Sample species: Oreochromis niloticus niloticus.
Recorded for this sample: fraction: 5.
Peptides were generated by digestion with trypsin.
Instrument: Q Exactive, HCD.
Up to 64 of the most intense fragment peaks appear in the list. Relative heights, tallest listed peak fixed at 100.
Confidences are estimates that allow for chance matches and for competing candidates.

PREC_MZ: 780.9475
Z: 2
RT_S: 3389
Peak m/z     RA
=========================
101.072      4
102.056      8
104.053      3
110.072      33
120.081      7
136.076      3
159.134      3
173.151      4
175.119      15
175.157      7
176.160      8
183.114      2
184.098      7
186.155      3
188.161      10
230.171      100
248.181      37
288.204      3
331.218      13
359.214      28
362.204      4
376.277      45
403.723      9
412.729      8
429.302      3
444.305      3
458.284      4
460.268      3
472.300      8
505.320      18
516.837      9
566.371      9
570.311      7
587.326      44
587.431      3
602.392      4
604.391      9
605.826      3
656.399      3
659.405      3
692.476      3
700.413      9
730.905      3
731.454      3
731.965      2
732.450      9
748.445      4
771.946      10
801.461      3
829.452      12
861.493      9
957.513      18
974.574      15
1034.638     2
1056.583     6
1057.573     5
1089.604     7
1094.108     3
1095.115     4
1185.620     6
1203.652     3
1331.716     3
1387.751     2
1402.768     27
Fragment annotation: 230.171 = cleaved tag; 376.277 = y1; 587.326 = b3; 359.214 = b1; 957.513 = b6; 505.320 = y2; 974.574 = y6; 331.218 = a1; 829.452 = b5; 771.946 = precursor-18(2+); 700.413 = b4; 732.450 = y4; 604.391 = y3; 861.493 = y5; 102.056 = E immonium; 472.300 = b2; 1089.604 = y7; 1056.583 = b7; 1185.620 = b8; 101.072 = Q immonium; 801.461 = a5; 444.305 = a2
Candidate sequences:
1. (+229.16)-ELDLEQVEK(+229.16) (0.99)
Mods: a TMT 6/10/11-plex tag on the N-terminus and a TMT 6/10/11-plex tag on K9; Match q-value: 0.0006; From protein: 5-oxoprolinase, ATP-hydrolysing (OPLAH, A0A669EGV9); Protein positions: 171-179